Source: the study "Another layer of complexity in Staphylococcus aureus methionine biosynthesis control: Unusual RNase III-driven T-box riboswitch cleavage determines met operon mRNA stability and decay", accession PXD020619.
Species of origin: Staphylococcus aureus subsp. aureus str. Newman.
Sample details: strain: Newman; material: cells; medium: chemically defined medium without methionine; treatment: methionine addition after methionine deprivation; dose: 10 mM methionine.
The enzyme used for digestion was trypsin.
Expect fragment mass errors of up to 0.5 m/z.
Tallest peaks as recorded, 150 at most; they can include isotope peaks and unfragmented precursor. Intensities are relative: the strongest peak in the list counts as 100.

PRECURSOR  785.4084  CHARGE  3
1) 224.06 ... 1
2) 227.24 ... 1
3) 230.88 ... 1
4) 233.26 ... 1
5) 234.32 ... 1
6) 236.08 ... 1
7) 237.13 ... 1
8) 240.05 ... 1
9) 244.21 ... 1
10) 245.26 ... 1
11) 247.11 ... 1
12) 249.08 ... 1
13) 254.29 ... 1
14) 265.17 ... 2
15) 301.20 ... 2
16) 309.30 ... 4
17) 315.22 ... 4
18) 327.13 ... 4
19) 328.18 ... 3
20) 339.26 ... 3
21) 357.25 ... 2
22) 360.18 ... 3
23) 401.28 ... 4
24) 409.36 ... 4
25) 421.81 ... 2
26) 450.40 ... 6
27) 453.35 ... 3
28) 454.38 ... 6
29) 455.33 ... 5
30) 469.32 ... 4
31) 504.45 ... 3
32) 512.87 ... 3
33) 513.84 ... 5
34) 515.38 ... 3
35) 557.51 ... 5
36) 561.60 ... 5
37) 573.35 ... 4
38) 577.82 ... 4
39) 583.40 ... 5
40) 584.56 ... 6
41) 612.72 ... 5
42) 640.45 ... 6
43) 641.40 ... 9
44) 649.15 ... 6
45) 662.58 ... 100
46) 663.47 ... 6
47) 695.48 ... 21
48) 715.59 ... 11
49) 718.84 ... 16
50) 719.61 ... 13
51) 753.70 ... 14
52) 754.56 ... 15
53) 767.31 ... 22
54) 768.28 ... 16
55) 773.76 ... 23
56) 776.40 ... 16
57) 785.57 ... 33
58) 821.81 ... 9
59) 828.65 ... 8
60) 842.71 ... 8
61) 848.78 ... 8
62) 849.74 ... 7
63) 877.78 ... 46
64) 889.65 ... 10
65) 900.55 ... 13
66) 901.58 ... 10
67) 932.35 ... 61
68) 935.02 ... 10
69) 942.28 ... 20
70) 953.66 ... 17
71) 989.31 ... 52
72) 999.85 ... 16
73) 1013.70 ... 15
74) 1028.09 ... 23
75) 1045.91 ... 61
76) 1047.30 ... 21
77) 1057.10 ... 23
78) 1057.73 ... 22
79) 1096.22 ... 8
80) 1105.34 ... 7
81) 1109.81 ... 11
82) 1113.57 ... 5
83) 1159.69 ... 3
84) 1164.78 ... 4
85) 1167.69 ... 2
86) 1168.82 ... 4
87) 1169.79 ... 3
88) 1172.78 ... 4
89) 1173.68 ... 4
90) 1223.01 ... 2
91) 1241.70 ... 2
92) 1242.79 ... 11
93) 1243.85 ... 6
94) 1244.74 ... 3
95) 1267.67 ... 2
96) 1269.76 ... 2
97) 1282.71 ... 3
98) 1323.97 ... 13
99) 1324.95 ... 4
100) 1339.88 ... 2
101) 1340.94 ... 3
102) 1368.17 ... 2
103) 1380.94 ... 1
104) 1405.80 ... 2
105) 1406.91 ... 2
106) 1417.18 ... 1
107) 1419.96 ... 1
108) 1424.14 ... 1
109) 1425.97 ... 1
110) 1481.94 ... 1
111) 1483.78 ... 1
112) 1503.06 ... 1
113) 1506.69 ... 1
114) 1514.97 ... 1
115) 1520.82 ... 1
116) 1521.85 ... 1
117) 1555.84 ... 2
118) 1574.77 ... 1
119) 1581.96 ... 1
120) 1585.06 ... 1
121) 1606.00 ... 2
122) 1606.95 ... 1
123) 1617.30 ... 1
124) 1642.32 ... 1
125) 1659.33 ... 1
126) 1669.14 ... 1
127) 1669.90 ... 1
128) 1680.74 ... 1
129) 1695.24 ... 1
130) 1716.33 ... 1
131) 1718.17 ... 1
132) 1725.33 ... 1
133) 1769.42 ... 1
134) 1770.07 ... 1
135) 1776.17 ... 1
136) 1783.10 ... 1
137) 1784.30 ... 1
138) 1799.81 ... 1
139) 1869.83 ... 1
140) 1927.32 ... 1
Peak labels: 315.22: y_3+; 339.26: b_3-H2O+; 357.25: b_3+; 513.84: y_10++; 557.51: y_11++; 662.58: y_13++; 718.84: y_14++; 848.78: y_16++; 877.78: y_17++; 889.65: y_9+; 900.55: b_8-H2O+; 942.28: y_18++; 999.85: y_19++; 1047.30: b_20-H2O++; 1057.10: y_20++; 1241.70: b_11+
Hits:
1. QIDDEGIFIPISHGSMTVVAPK (prob. 99%)
Elemental formula: C105H168N26O33S
Calculated mass: 2353.1988 Da
Mass error: +1.9 ppm
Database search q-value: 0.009
Protein: Metal-staphylopine-binding protein CntA (cntA, A0A0H3JTL0)
Position in protein: 489-510
Order taken from the database: Q1-I2, I7-F8, P10-I11, G14-V19, A20-K22